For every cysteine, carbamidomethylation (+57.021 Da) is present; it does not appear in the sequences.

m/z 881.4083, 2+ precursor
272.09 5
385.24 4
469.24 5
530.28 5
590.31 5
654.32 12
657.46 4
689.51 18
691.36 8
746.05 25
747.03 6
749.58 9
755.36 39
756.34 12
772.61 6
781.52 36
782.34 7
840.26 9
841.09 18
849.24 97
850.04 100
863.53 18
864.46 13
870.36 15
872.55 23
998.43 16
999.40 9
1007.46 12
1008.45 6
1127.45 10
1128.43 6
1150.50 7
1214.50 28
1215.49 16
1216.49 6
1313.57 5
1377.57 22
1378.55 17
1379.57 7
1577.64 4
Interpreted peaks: 272.09 -> b3, 385.24 -> b4, 469.24 -> y3, 530.28 -> b5-H2O, 654.32 -> y5, 689.51 -> y11++, 746.05 -> y12++, 755.36 -> y6, 756.34 -> y6 iso1, 781.52 -> y13++, 870.36 -> y7, 872.55 -> prec-H2O++, 998.43 -> y8, 999.40 -> y8 iso1, 1007.46 -> b9, 1008.45 -> b9 iso1, 1127.45 -> y9, 1128.43 -> y9 iso1, 1214.50 -> y10, 1215.49 -> y10 iso1, 1377.57 -> y11, 1378.55 -> y11 iso1, 1577.64 -> b14
Assignment: TVAIYSEQDTGQM(ox)HR(+10), near certain
PTMs: oxidation on M13 and a heavy SILAC label on R15
Calculated monoisotopic mass: 1760.8027 Da
Bonds covered: 11 of 14
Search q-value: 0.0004
Protein: Pyruvate carboxylase, mitochondrial (PC, P11498)
Location: 63-77
Measured neutral mass: 1760.802 Da
Order taken from the database: T1-V2, G11-Q12, M13-H14

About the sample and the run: Species: Homo sapiens. Sample details: strain: 293T; material: cell lysate; extract: streptavidin affinity purification. Proteolytic enzyme: trypsin. Spectra from LTQ Orbitrap Velos. The fragment scans are low resolution (about ±0.5 m/z).